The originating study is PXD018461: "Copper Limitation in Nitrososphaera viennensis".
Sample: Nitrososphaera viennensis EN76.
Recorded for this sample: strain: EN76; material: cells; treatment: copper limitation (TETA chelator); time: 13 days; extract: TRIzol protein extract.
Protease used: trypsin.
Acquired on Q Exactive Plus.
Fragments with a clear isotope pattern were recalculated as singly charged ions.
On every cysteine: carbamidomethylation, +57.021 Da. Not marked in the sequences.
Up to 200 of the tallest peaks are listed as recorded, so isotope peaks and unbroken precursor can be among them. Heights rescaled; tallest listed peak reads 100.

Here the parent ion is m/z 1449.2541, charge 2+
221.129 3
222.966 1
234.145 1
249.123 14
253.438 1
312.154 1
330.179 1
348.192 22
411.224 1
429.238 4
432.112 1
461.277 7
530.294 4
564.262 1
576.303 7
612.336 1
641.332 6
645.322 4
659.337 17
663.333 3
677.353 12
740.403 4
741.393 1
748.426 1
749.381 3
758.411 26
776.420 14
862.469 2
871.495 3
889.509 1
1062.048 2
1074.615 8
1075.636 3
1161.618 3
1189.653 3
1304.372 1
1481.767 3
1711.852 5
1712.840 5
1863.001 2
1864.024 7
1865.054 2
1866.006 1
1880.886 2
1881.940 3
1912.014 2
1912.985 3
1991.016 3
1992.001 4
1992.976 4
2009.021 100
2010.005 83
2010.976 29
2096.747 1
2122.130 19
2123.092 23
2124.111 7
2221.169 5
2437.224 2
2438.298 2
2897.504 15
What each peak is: y2 (234.15), y6 (749.38), y7 (862.47), y9 (1074.62), y10 (1189.65), y12 (1481.77), y12 2+ (741.39), y14 (1711.85), y17 (2009.02), y18 (2122.13), y19 (2221.17), y20 2+ (1161.62), y21 (2437.22), b2 (249.12), b3 (348.19), b4 (461.28), b5 (576.30), b6 (677.35), b7 (776.42), b8 (889.51), y17-H2O (1991.02), b3-H2O (330.18), b6-H2O (659.34), b7-H2O (758.41), b8-H2O (871.50), a2 (221.13), a7 (748.43), precursor (2897.50), int(VIDT) (429.24)
Assignment: TFVIDTVIPSLTEYEDVLITREESK
Estimated probability: 0.99
Other possibilities: n/a
Molecular formula: C130H209N29O45 | Theoretical neutral mass: 2896.4957 Da | Precursor error: -0.7 ppm | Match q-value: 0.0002 | Source protein: Uncharacterized protein (NVIE_005330, A0A060HDC1) | Taxon: Nitrososphaera viennensis | Measured neutral mass: 2896.494 Da